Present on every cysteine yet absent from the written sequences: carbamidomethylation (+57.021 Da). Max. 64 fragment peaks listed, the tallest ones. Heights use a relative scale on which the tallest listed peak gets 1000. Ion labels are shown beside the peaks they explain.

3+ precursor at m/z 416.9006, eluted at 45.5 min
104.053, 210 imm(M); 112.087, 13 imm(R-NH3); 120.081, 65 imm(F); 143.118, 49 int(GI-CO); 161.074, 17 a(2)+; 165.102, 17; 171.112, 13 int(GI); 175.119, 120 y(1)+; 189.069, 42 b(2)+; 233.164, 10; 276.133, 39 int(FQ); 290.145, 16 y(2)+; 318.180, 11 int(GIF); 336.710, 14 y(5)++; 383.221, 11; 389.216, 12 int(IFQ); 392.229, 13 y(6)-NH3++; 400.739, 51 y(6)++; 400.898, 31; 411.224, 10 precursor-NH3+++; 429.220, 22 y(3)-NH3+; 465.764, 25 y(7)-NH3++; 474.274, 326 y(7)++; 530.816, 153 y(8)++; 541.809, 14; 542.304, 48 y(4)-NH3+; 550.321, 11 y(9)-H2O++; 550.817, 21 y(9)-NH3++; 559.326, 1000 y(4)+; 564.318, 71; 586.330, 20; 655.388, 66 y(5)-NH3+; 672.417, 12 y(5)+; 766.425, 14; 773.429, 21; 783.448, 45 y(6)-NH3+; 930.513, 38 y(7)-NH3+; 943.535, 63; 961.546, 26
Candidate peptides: {"MGIFQLLRDR": "99%"}
Theoretical neutral mass: 1247.6809 Da; Error: -0.7 ppm; Bonds covered: 7 of 9; Observed mass: 1247.680 Da; Order not fixed by the main ion series: M1-G2, L7-R8

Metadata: Experimental condition: run type: standard; material: synthetic tryptic peptide pool. Instrument: Orbitrap Fusion ETD; fragmentation: HCD. The sample consists of synthetic peptides.